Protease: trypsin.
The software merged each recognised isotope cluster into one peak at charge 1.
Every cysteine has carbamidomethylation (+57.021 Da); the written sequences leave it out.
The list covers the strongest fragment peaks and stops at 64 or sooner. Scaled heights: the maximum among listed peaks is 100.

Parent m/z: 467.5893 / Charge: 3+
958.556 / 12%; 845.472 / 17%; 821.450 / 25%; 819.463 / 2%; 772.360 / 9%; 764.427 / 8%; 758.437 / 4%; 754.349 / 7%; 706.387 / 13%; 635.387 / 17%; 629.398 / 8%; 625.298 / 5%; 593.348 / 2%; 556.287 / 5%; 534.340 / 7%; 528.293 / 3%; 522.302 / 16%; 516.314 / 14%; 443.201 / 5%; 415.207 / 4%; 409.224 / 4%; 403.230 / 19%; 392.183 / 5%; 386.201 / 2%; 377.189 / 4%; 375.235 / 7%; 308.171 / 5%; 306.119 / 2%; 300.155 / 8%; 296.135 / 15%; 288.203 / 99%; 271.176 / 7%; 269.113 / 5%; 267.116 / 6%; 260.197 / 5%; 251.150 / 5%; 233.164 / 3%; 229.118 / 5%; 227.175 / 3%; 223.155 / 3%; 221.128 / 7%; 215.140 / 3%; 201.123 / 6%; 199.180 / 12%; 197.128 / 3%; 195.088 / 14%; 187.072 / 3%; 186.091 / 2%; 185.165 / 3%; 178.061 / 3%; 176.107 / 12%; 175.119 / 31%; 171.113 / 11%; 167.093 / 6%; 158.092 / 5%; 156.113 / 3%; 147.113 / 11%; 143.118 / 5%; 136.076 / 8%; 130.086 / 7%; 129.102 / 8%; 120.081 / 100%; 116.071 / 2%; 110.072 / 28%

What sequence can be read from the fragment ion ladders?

The precursor is at m/z 467.5893, its charge is 3+, and its neutral mass is 1399.746 Da.

The y series is read from the C-terminus and starts from water plus a proton (19.018):
y1 175.119: +156.101 = R
y2 288.203: +113.084 = L/I
y3 403.230: +115.027 = D
y4 516.314: +113.084 = L/I
y5 629.398: +113.084 = L/I
y6 758.437: +129.039 = E
y7 845.472: +87.035 = S
y8 958.556: +113.084 = L/I
From the last y ion up to MH+: 442.20 = a gap of unknown composition

Stepping through the b ions from the N-terminus, beginning from a proton (1.007):
b? 443.201: +442.194 = a gap of unknown composition
b? 556.287: +113.086 = L/I
b? 772.360: +216.073 = maybe D + T, or E + S; order not shown

Combined: <gap 442.194>LSELLDLR. These steps give only the mass of each gap. L stands for leucine or isoleucine, which have the same mass.

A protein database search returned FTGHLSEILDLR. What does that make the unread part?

442.194: FTGH, 442.196 by calculation
The whole peptide comes to 1399.746 Da, against 1399.746 measured.

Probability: 99%
Assignments: 175.12 y1, 288.20 y2, 403.23 y3, 516.31 y4, 629.40 y5, 758.44 y6, 845.47 y7, 958.56 y8, 443.20 b4, 556.29 b5, 772.36 b7, 158.09 y1-NH3, 271.18 y2-NH3, 386.20 y3-NH3, 754.35 b7-H2O, 221.13 a2, 415.21 a4, 528.29 a5, 167.09 internal GH-CO, 195.09 internal GH, 199.18 internal IL-CO, 201.12 internal LS, 223.16 internal HL-CO, 227.18 internal IL, 229.12 internal LD, 251.15 internal HL, 296.14 internal TGH, 308.17 internal GHL, 110.07 immonium H, 120.08 immonium F